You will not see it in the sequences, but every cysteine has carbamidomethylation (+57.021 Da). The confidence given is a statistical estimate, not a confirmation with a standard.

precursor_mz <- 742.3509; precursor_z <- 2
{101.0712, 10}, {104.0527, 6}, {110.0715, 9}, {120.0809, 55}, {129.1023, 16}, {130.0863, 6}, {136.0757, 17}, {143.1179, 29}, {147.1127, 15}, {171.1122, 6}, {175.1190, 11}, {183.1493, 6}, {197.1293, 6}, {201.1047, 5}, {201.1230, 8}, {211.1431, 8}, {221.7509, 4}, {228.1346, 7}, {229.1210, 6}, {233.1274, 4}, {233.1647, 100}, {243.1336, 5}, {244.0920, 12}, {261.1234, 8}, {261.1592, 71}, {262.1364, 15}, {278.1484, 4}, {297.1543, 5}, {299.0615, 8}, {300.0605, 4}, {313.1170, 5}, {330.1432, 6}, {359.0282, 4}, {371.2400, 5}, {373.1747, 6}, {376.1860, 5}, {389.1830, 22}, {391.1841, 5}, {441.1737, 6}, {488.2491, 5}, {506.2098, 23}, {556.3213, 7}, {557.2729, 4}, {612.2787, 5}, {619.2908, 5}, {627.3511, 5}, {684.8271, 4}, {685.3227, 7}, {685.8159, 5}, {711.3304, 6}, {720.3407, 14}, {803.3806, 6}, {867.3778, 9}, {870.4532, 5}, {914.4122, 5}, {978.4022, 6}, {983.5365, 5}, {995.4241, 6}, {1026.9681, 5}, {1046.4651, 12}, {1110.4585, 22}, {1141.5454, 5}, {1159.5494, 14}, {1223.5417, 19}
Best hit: IFLDQM[Oxidation]TIDEDK - 0.99
PTMs: oxidation on M6
Elemental formula: C64H102N14O24S
Calculated monoisotopic mass: 1482.6912 Da
Matched intensity: 64%
Backbone bonds with an ion: 11 of 11
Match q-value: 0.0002
Source protein: Kinesin-like protein KIF11 (KIF11, P52732)
Taxon: Homo sapiens
Residues the ladder does not order: none
Fragment annotation:
233.1647	a2
261.1592	b2
120.0809	imm. F
506.2098	y4
1110.4585	y9
1223.5417	y10
129.1023	y1-H2O
147.1127	y1
262.1364	y2
1159.5494	y10-CH4SO
720.3407	y6
1046.4651	y9-CH4SO
244.0920	int. DQ
101.0712	imm. Q
867.3778	y7
130.0863	y1-NH3
803.3806	y7-CH4SO
978.4022	y8-NH3
104.0527	imm. M
373.1747	y3-H2O
995.4241	y8
391.1841	y3
619.2908	y5
685.8159	y11 2+
376.1860	int. FLD
612.2787	y10 2+

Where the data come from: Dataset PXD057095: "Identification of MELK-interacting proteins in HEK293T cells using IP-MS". The sample was obtained from Homo sapiens. The sample: strain: HEK293T; material: cell lysate; extract: anti-FLAG immunoprecipitate, 3×FLAG peptide eluate; time: 48 h after transfection. Proteins were cut into peptides with trypsin. Peptides were fragmented with HCD and the spectra were recorded on Q Exactive HF.